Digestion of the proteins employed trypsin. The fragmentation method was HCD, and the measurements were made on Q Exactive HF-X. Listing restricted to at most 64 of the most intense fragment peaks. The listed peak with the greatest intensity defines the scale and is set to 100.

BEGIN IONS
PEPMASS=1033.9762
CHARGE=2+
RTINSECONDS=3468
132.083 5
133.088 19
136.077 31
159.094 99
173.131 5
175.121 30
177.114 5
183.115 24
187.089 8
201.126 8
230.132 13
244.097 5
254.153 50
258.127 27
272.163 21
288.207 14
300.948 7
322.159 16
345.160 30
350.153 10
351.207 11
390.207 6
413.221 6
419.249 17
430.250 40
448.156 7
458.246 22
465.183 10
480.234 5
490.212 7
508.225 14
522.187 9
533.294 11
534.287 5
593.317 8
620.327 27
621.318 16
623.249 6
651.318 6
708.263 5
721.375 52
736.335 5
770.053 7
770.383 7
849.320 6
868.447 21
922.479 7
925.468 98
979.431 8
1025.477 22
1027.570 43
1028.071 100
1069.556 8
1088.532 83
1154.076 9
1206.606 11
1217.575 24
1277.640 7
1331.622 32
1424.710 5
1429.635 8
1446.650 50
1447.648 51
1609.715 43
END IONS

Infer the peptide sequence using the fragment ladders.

The 2+ precursor ion, m/z 1033.9762, has neutral mass 2065.938 Da.

y series, reading in from the C-terminus, initial value water plus a proton (19.018):
y1 175.121: +156.103 = R
y2 288.207: +113.086 = L/I
y3 419.249: +131.042 = M
y4 533.294: +114.045 = N
y5 620.327: +87.033 = S
y6 721.375: +101.048 = T
y7 868.447: +147.072 = F
y8 925.468: +57.021 = G
y9 1088.532: +163.064 = Y
y10 1217.575: +129.043 = E
y11 1331.622: +114.047 = N
y12 1446.650: +115.028 = D
y13 1609.715: +163.065 = Y
From the last y ion to the intact peptide (MH+): 457.23 = an unassigned stretch

b series read N-terminus first; origin at a proton (1.007):
b2 201.126: +200.119 = a mass that would fit L/I + S, or T + V
b3 272.163: +71.037 = A
b4 458.246: +186.083 = W
b6 736.335: +278.089 = a mass that would fit D + Y, or F + M, or M + M(+15.99)
b8 979.431: +243.096 = a mass that would fit D + Q, or E + N, or G + W

Result: <gap 200.119>AWYDNEYGFTSNMLR, incomplete where a mass is shown. Mass does not tell L from I, so L stands for either.

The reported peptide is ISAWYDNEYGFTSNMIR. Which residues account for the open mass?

- IS: calculated 200.116, observed 200.119
Whole peptide: calculated 2065.920 Da, measured 2065.938.

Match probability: 90%
Interpreted peaks:
136.077: Y immonium
159.094: W immonium
173.131: a2
175.121: y1
183.115: b2-H2O
201.126: b2
230.132: int(AW-CO)
244.097: int(NE)
254.153: b3-H2O
258.127: int(AW)
272.163: b3
288.207: y2
322.159: int(WY-CO)
345.160: int(SAW)
350.153: int(WY)
419.249: y3
430.250: a4
458.246: b4
465.183: int(WYD)
508.225: int(SAWY)
522.187: int(YDNE)
533.294: y4
620.327: y5
721.375: y6
736.335: b6
868.447: y7
925.468: y8
979.431: b8
1025.477: precursor-NH3^2
1088.532: y9
1217.575: y10
1331.622: y11
1429.635: b12-H2O
1446.650: y12
1447.648: y12 M+1
1609.715: y13